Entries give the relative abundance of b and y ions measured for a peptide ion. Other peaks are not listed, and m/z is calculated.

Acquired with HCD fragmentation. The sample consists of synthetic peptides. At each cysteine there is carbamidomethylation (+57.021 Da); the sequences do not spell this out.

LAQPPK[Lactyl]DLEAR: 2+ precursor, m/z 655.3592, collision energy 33
175.119 7 y1
185.128 12 b2
246.156 14 y2
313.187 8 b3
375.199 3 y3
410.240 1 b4
450.743 27 y7^2
488.283 10 y4
499.269 78 y8^2
603.310 7 y5
803.426 5 y6
900.479 30 y7
997.531 100 y8
1125.590 2 y9
1196.627 2 y10

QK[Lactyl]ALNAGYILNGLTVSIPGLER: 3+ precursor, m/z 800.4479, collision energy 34
175.119 23 y1
286.164 5 y5^2
304.162 4 y2
329.182 12 b2
349.695 5 b6^2
378.206 7 b7^2
400.219 10 b3
459.738 12 b8^2
474.267 4 y4
513.303 6 b4
516.280 11 b9^2
571.320 100 y5
572.822 3 b10^2
627.346 6 b5
658.354 18 b12^2
684.404 27 y6
698.383 6 b6
755.405 34 b7
771.436 86 y7
870.504 49 y8
918.468 38 b8
971.552 92 y9
1031.552 16 b9
1084.636 12 y10
1141.658 27 y11
1144.636 6 b10
1255.700 30 y12
1258.679 2 b11
1315.700 3 b12
1368.785 10 y13
1481.869 2 y14

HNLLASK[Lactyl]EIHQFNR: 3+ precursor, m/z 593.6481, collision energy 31
175.119 100 y1
252.109 57 b2
351.178 36 y5^2
365.193 28 b3
407.720 6 y6^2
436.230 21 y3
478.277 2 b4
549.314 6 b5
564.289 25 y4
572.299 4 y8^2
608.328 7 b10^2
615.815 24 y9^2
636.346 8 b6
651.333 8 y10^2
701.348 25 y5
707.875 24 y11^2
764.418 17 y12^2
814.432 20 y6
821.439 8 y13^2
943.474 22 y7
965.505 13 b8
1078.589 6 b9
1230.623 9 y9
1301.660 17 y10

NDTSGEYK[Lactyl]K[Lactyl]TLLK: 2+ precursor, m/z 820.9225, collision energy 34
147.113 36 y1
230.077 100 b2
260.197 35 y2
331.125 28 b3
373.281 22 y3
418.157 3 b4
474.329 60 y4
475.178 2 b5
519.316 9 y7^2
604.221 6 b6
674.445 71 y5
767.284 3 b7
874.561 62 y6
967.400 2 b8
1037.624 84 y7
1166.667 28 y8
1223.688 77 y9
1310.720 77 y10
1411.768 27 y11
1526.795 2 y12

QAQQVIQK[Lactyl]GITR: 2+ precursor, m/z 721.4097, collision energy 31
175.119 100 y1
200.103 25 b2
276.167 20 y2
328.162 37 b3
387.727 4 y6^2
389.251 5 y3
446.272 36 y4
456.220 12 b4
493.803 1 y8^2
527.288 3 b9^2
555.289 9 b5
621.862 1 y10^2
646.388 31 y5
657.380 1 y11^2
668.373 6 b6
774.447 58 y6
796.431 1 b7
887.531 98 y7
986.599 48 y8
1053.569 1 b9
1114.658 33 y9
1242.716 23 y10
1267.700 1 b11
1313.754 5 y11

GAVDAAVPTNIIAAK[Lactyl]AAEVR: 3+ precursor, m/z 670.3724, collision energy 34
129.066 5 b2
175.119 37 y1
228.134 16 b3
274.187 19 y2
343.161 10 b4
403.230 12 y3
414.198 7 b5
474.267 22 y4
485.235 26 b6
545.304 45 y5
584.304 19 b7
713.407 3 y13^2
745.420 22 y6
816.457 44 y7
887.495 100 y8
896.447 6 b10
1000.579 52 y9
1009.531 8 b11
1113.663 7 y10
1227.706 8 y11
1328.753 6 y12
1425.806 13 y13

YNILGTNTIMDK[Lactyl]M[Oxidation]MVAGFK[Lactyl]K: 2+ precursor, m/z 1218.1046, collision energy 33
147.113 7 y1
278.114 100 b2
347.229 24 y2
391.198 28 b3
551.319 20 y4
622.356 31 y5
721.424 9 y6
852.465 7 y7
1199.616 6 y9
1314.643 4 y10
1445.684 5 y11

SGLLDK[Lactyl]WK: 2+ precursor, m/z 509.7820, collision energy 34
145.061 15 b2
147.113 9 y1
258.145 43 b3
333.192 44 y2
371.229 2 b4
381.213 4 y5^2
533.308 34 y3
648.335 83 y4
761.419 100 y5
874.503 12 y6
931.525 9 y7

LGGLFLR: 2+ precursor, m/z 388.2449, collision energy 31
171.113 21 b2
175.119 14 y1
228.134 13 b3
274.681 1 y4^2
288.203 4 y2
341.218 4 b4
435.271 17 y3
488.287 1 b5
548.355 4 y4
605.377 38 y5
662.398 100 y6

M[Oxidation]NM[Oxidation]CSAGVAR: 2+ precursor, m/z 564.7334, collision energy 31
175.119 61 y1
246.156 55 y2
262.086 61 b2
345.224 13 y3
402.246 100 y4
409.121 15 b3
473.283 15 y5
560.315 78 y6
954.348 8 b9

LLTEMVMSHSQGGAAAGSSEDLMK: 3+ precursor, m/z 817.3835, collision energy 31
147.113 60 y1
227.175 100 b2
278.153 22 y2
328.223 8 b3
391.237 25 y3
457.266 7 b4
469.218 1 y9^2
506.264 4 y4
588.306 7 b5
629.302 4 b11^2
686.323 29 b13^2
687.375 4 b6
704.822 9 y15^2
721.842 13 b14^2
773.352 24 y16^2
866.392 82 y8
882.388 8 y18^2
931.922 19 y19^2
937.430 71 y9
1008.467 38 y10
1042.506 25 b9
1079.504 6 y11
1112.488 41 y22^2
1129.538 9 b10
1136.525 11 y12
1193.547 34 y13
1257.597 8 b11
1408.637 13 y15
1632.728 5 y17

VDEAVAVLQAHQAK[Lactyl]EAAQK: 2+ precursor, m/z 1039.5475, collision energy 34
147.113 11 y1
215.103 34 b2
275.171 13 y2
344.145 42 b3
346.208 21 y3
415.182 100 b4
417.246 24 y4
514.251 25 b5
541.783 3 y9^2
546.288 12 y5
585.288 50 b6
684.356 15 b7
697.873 9 y12^2
746.404 15 y6
747.407 10 y13^2
782.926 7 y14^2
817.441 24 y7
832.460 3 y15^2
902.465 5 b17^2
945.500 16 y8
1082.559 34 y9
1133.595 5 b11
1153.596 28 y10
1261.654 8 b12
1281.655 26 y11
1332.691 9 b13
1394.739 49 y12
1493.807 21 y13
1532.807 7 b14
1564.844 27 y14
1663.913 6 y15
1732.886 4 b16
1803.924 4 b17

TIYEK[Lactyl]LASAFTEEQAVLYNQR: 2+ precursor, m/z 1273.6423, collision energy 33
175.119 100 y1
215.139 12 b2
303.178 4 y2
417.220 11 y3
507.245 6 b4
580.284 11 y4
693.368 16 y5
863.473 9 y7
1186.586 5 b20^2
1249.617 5 y10
1350.665 8 y11
1497.733 7 y12
1555.753 15 b13
1655.802 9 y14

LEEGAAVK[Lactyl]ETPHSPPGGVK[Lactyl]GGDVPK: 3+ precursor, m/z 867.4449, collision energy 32
147.113 38 y1
243.134 100 b2
244.166 87 y2
372.177 31 b3
429.198 16 b4
500.235 19 b5
515.282 4 y5
541.796 2 y11^2
590.322 11 y12^2
633.838 16 y13^2
750.894 16 y15^2
801.418 8 y16^2
965.997 35 y18^2
1015.531 7 y19^2
1043.526 14 b20^2
1051.050 33 y20^2
1082.584 8 y11
1086.568 6 y21^2
1115.079 86 y22^2
1179.637 96 y12
1266.669 14 y13
1421.691 18 b13
1500.781 3 y15
1730.871 7 y17